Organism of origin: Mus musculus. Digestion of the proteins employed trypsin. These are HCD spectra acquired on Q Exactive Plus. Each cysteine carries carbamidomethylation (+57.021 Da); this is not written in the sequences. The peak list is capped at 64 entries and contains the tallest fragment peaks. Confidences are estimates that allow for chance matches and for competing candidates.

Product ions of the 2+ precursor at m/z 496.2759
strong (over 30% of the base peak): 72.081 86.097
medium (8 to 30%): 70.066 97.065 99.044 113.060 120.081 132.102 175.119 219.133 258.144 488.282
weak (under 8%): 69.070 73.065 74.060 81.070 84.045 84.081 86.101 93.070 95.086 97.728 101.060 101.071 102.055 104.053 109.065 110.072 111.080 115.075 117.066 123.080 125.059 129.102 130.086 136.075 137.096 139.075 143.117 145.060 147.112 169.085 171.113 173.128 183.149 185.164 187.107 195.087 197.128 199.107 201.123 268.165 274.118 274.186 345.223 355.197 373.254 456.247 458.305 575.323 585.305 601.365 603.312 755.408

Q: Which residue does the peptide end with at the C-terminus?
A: Leucine or isoleucine, written L/I.

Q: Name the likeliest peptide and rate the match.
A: {"TPIGSFLGSL": "very high"}

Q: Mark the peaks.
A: imm. P (70.066); a1 (74.060); imm. L/I (86.097); internal GS-CO (117.066); imm. F (120.081); y1 (132.102); internal GS (145.060); a2 (171.113); b2 (199.107); y2-H2O (201.123); y2 (219.133); y3-H2O (258.144); internal PIG (268.165); internal PIGS (355.197); b5 (456.247); b6-H2O (585.305); b6 (603.312); b8-H2O (755.408)

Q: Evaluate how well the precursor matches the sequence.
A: We calculate m/z 496.2766, so the error is -1.4 ppm.

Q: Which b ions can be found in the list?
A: b2, b5 and b6.

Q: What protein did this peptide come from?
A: Acetyl-CoA acetyltransferase, mitochondrial (Acat1, Q8QZT1), residues 47 to 56.

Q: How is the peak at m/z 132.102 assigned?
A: Identity of m/z 132.102: y1 - the last residue (L), charge 1+.